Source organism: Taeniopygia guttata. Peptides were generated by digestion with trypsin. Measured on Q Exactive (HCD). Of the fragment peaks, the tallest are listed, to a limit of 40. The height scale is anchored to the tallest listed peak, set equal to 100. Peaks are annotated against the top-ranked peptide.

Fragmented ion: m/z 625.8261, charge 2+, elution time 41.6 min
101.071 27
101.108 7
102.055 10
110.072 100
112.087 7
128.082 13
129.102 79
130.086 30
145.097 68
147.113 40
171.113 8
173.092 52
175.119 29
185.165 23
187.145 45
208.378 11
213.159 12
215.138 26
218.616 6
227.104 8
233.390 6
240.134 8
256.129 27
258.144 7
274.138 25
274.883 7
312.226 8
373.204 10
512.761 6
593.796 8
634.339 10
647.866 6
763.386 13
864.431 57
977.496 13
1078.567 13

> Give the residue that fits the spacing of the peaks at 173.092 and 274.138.
They sit 101.046 apart, and that matches threonine (T) (residue mass 101.048).

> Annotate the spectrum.
imm K (101.108), imm E (102.055), y1-H2O (129.102), y1-NH3 (130.086), a2 (145.097), y1 (147.113), b2 (173.092), int. TL-CO (187.145), int. TL (215.138), b3-H2O (256.129), y2-H2O (258.144), b3 (274.138), y6 (634.339), y7 (763.386), y8 (864.431), y9 (977.496), y10 (1078.567)

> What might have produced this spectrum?
TATLTESATVEK, probability 99%

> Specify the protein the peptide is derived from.
A-kinase anchoring protein 12 (AKAP12, A0A674GUH2), residues 1897 to 1908.

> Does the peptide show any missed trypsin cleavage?
No missed sites.

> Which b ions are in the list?
b2 and b3.

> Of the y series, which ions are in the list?
y1, y6, y7, y8, y9 and y10.